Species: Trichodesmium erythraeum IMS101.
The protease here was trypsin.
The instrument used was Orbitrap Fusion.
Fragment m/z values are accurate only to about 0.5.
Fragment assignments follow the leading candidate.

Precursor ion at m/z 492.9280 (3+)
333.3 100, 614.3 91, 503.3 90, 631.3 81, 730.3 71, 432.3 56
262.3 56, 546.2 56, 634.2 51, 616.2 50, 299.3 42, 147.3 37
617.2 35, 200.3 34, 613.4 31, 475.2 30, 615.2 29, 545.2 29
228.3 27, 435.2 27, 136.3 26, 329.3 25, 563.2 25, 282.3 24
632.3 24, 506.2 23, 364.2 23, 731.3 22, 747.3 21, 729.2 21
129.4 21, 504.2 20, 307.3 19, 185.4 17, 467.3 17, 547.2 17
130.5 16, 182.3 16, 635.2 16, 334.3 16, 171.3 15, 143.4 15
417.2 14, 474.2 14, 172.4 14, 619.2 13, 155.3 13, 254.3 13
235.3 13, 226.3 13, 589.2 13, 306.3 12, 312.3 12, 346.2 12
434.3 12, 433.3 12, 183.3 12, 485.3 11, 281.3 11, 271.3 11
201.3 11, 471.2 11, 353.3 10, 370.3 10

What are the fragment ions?
147.3 = y1 | 262.3 = y2 | 333.3 = y3 | 432.3 = y4 | 503.3 = y5 | 631.3 = y6 | 730.3 = y7 | 200.3 = b2 | 329.3 = b3 | 563.2 = b5 | 634.2 = b6 | 475.2 = b4-NH3 | 136.3 = imm. Y | 433.3 = y4 isotope | 504.2 = y5 isotope | 632.3 = y6 isotope | 635.2 = b6 isotope | 731.3 = y7 isotope

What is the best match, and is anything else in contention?
QAEYAALVQAVADK
Confidence: 99%

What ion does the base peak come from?
The ion observed at m/z 333.3 is y3. It represents the last 3 residues (ADK), charge 1+.

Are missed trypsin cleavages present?
None were missed.

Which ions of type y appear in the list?
y1, y2, y3, y4, y5, y6 and y7.

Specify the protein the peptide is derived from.
Uncharacterized protein (Tery_0600, Q118N0), residues 155 to 168.